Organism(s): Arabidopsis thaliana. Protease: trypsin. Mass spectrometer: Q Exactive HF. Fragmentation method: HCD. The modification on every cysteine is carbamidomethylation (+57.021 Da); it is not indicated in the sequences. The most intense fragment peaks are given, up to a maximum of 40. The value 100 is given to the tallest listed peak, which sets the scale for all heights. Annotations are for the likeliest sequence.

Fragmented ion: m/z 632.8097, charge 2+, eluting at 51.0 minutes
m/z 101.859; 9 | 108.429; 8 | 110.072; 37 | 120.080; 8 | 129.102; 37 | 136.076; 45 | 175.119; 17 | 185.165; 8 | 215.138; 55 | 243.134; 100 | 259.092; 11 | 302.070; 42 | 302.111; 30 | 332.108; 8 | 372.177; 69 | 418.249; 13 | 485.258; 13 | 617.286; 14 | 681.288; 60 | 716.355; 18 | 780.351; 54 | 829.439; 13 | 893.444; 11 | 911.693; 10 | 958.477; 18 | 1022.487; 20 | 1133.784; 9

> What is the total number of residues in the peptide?
Number of residues: 10.

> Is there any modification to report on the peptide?
Yes, the peptide bears oxidation on M9.

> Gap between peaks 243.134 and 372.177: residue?
Between the peaks lies a gap of 129.043, matching glutamate (E), for which the residue mass is 129.043.

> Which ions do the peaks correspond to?
y(1)+ 175.119
y(5)+ 681.288
y(6)+ 780.351
y(7)+ 893.444
y(8)+ 1022.487
b(2)+ 243.134
b(3)+ 372.177
b(4)+ 485.258
y(5)-CH4SO+ 617.286
y(6)-CH4SO+ 716.355
y(7)-CH4SO+ 829.439
a(2)+ 215.138
internal-EE 259.092

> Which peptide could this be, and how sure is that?
* IEELVEETM[Oxidation]R: high, 99%

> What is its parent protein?
(thale cress) hypothetical protein (AT9943_LOCUS7005, A0A7G2E9V2), residues 862 to 871 (other genes whose proteins hold it: 5).

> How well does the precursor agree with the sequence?
From the calculated m/z, 632.8081, an error of +2.5 ppm follows.